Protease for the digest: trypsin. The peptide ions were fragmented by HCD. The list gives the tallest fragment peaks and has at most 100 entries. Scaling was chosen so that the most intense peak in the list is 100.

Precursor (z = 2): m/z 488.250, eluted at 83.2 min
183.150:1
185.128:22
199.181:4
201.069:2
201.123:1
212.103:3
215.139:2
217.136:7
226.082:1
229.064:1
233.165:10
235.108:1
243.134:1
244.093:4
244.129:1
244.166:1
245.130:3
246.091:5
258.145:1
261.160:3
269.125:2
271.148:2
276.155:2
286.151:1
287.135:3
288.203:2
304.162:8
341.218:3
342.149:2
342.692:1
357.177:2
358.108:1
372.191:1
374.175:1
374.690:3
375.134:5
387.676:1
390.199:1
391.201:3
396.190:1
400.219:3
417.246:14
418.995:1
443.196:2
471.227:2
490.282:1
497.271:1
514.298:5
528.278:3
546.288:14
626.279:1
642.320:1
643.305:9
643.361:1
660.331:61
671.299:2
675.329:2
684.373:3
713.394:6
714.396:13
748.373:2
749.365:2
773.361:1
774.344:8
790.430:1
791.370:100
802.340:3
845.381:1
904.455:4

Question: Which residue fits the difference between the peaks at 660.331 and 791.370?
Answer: A residue mass of 131.040, that of methionine (M), matches the observed gap of 131.039.

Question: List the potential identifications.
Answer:
1) ALMNELER, 99%

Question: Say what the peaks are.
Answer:
b2 185.128
int. EL-CO 215.139
int. LM-CO 217.136
int. NE-H2O 226.082
int. EL 243.134
int. NE 244.093
int. LM 245.130
int. MN 246.091
y2-H2O 286.151
y2-NH3 287.135
y2 304.162
int. NEL 357.177
int. MNE 375.134
y6-NH3++ 387.676
y6++ 396.190
y3-NH3 400.219
y3 417.246
y4-H2O 528.278
y4 546.288
y5-H2O 642.320
y5-NH3 643.305
y5 660.331
y6-H2O 773.361
y6-NH3 774.344
y6 791.370
y7 904.455

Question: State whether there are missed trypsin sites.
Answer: None were missed.